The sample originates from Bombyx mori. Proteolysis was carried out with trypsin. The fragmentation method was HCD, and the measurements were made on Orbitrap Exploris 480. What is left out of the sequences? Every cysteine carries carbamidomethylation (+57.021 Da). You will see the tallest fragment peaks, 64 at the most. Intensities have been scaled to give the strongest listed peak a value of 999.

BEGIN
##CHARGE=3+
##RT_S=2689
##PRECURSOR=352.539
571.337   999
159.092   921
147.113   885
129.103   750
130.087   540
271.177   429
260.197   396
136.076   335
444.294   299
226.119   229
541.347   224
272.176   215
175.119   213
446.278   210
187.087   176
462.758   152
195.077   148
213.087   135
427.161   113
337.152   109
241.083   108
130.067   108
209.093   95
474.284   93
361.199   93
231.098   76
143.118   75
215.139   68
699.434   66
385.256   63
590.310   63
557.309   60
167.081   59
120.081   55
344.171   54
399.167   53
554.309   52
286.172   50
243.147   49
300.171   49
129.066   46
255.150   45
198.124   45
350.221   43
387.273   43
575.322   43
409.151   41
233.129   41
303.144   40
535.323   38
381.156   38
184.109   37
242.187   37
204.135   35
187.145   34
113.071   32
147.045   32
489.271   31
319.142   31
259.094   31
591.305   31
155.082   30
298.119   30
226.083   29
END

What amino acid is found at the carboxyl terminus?
Residue: arginine (R).

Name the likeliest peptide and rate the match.
* IENKPLWR [confident]

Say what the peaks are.
159.092 (imm(W)); 175.119 (y1); 215.139 (a2); 286.172 (y4^2+); 344.171 (y2-17); 350.221 (y5^2+); 361.199 (y2); 462.758 (y7-18^2+); 474.284 (y3); 554.309 (y4-17); 571.337 (y4); 699.434 (y5)

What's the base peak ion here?
Identity of m/z 571.337: y4 - the last 4 residues (PLWR), charge 1+.